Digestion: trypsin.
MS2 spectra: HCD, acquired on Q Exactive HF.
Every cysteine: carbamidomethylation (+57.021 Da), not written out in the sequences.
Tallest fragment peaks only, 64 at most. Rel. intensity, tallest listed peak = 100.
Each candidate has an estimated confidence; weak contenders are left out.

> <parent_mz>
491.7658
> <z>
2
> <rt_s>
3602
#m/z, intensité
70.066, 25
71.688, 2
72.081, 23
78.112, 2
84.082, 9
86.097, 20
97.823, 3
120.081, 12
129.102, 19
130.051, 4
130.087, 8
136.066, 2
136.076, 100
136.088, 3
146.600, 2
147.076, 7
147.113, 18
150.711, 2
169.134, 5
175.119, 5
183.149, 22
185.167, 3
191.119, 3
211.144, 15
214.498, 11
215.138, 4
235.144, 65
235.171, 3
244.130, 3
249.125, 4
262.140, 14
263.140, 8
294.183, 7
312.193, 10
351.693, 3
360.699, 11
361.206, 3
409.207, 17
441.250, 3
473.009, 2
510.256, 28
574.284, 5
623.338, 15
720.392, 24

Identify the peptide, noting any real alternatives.
VYPLTFDK (confidence 99%)

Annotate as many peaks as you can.
70.07 = imm(P); 72.08 = imm(V); 84.08 = imm(K-NH3); 86.10 = imm(L/I); 120.08 = imm(F); 129.10 = y1-H2O; 130.09 = y1-NH3; 136.08 = imm(Y); 147.11 = y1; 183.15 = PL-CO internal; 211.14 = PL internal; 215.14 = LT internal; 235.14 = a2; 244.13 = y2-H2O; 249.13 = TF internal; 262.14 = y2; 263.14 = b2; 294.18 = PLT-H2O internal; 312.19 = PLT internal; 351.69 = y6-H2O++; 360.70 = y6++; 409.21 = y3; 510.26 = y4; 574.28 = PLTFD internal; 623.34 = y5; 720.39 = y6

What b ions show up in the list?
b2.

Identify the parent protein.
Guanine nucleotide-binding protein subunit beta-5 (Gnb5, P62881, Mus musculus), residues 173 to 180; number of other genes with the same peptide: 1.

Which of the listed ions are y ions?
y1, y2, y3, y4, y5 and y6.

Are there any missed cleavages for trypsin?
Count: 0.